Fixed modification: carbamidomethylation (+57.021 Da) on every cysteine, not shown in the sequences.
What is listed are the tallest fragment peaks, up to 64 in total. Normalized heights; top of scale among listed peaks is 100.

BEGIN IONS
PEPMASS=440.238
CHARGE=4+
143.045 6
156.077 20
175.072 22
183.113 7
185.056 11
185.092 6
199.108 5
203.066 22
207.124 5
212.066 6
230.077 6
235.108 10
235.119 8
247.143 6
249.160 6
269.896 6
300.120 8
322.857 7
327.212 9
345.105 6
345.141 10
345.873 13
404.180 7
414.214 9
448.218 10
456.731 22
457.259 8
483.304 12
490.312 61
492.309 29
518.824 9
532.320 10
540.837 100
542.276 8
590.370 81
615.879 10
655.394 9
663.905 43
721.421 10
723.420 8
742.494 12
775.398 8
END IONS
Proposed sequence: SDNDFVTPKPRRTKP (prob. 90%)
PTMs: none
Chemical formula: C76H124N24O24
Bond coverage: 6 of 14
Neutral mass: 1756.923 Da
Order not fixed by the main ion series: S1-D2, P8-P15
Explained peaks:
490.312 y8++
327.212 y8+++
540.837 y9++
590.370 y10++
663.905 y11++
721.421 y12++
203.066 b2
483.304 y4-H2O
532.320 y9-NH3++
655.394 y11-NH3++
185.056 b2-H2O
175.072 a2
199.108 int. TP
230.077 int. DN
247.143 int. FV
345.105 int. DND

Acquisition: No protease digestion was performed before the peptides were measured. Tandem mass spectra were obtained on Q Exactive.